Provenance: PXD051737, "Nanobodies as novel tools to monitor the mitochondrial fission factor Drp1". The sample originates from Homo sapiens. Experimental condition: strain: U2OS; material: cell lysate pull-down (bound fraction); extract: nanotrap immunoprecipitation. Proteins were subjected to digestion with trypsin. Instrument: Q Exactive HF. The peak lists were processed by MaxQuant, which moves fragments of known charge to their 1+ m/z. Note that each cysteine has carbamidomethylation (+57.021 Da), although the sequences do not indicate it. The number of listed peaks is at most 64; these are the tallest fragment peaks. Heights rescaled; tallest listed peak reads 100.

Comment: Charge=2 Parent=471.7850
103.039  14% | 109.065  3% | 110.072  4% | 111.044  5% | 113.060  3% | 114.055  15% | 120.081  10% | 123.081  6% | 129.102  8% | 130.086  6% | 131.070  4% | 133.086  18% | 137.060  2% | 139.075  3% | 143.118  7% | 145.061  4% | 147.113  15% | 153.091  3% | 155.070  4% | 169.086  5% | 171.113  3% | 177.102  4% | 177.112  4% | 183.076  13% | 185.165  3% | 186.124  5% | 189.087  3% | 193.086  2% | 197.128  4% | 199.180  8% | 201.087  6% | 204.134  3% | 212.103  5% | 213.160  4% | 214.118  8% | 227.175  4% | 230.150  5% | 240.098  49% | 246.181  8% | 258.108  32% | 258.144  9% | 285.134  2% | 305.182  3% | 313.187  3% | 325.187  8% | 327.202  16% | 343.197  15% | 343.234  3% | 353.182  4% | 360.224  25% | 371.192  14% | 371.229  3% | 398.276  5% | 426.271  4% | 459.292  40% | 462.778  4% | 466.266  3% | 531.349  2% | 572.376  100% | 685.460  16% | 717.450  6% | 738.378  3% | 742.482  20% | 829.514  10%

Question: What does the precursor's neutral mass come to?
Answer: Neutral mass = 2 × (m/z − 1.00728) = 941.555 Da.

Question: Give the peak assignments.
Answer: 147.113 -> y1 +K, 246.181 -> y2 +V, 360.224 -> y3 +N, 459.292 -> y4 +V, 230.150 -> y4^2, 572.376 -> y5 +L, 685.460 -> y6 +I, 343.234 -> y6^2, 742.482 -> y7 +G, 829.514 -> y8 +S, 114.055 -> b1 +[Acetyl]-A, 201.087 -> b2 +S, 258.108 -> b3 +G, 371.192 -> b4 +I, 129.102 -> y1-H2O, 130.086 -> y1-NH3, 343.197 -> y3-NH3, 183.076 -> b2-H2O, 240.098 -> b3-H2O, 353.182 -> b4-H2O, 466.266 -> b5-H2O, 462.778 -> prec-H2O^2, 143.118 -> internal GI-CO, 145.061 -> internal SG, 171.113 -> internal GI, 185.165 -> internal LV-CO, 186.124 -> internal VN-CO, 199.180 -> internal IL-CO, 213.160 -> internal LV, 214.118 -> internal VN, 227.175 -> internal IL, 258.144 -> internal SGI, 313.187 -> internal VNV, 327.202 -> internal LVN, 371.229 -> internal SGIL, 426.271 -> internal LVNV

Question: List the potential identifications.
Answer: [Acetyl]-ASGILVNVK, 0.99